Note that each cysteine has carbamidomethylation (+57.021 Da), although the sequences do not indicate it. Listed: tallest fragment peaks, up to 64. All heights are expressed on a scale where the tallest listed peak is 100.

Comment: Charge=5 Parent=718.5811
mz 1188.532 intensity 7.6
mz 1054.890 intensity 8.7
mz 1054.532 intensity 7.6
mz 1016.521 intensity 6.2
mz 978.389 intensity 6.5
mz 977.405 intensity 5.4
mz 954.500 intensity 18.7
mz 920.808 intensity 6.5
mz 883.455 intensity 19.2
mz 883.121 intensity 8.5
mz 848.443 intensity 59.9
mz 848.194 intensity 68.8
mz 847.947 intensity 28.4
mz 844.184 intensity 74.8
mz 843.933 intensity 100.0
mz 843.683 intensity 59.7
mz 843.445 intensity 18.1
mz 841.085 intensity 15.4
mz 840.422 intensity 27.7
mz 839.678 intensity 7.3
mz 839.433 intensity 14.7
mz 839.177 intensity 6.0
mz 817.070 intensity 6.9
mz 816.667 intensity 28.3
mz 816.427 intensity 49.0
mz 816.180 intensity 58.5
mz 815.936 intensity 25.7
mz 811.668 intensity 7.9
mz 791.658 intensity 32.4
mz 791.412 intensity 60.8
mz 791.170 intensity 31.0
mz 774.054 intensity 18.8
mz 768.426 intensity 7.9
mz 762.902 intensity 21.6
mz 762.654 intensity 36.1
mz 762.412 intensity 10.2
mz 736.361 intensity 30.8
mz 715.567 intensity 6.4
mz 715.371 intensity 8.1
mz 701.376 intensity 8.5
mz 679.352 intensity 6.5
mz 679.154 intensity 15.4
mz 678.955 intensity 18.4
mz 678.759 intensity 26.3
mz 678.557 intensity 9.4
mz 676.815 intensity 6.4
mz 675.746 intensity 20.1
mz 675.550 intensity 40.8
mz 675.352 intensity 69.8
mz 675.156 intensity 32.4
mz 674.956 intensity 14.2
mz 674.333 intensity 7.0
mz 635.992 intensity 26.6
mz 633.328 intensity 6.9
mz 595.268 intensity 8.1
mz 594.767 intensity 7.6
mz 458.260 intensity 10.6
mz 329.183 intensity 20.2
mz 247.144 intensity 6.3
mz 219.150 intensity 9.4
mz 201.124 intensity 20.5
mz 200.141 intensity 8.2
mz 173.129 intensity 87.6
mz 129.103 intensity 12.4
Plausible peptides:
1) SIQVDGKTIKAQIWDTAGQERYRAITSAYYR (prob. 90%)
Mods: none | Elemental formula: C159H250N46O49 | Monoisotopic mass: 3587.8485 Da | Precursor error: +5.7 ppm | Share of listed intensity explained: 24% | Backbone bonds with an ion: 10 of 30 | Residues the ladder does not order: S1-I2, V4-K7, A11-Q12, T16-R31
Ion assignments: 173.129 [a2+], 201.124 [b2+], 329.183 [b3+], 635.992 [y16+++], 674.333 [y17+++], 678.557 [y29^5], 678.759 [y29^5 isotope], 678.955 [y29^5 2nd isotope], 679.154 [y29^5 3rd isotope], 701.376 [y11-H2O++], 736.361 [y18+++], 774.054 [y19+++], 840.422 [y21+++], 883.121 [y22+++], 883.455 [y22+++ isotope], 920.808 [y23+++], 954.500 [y24+++]

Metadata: Derived from Homo sapiens. Proteolysis: trypsin. Dissociation method: HCD.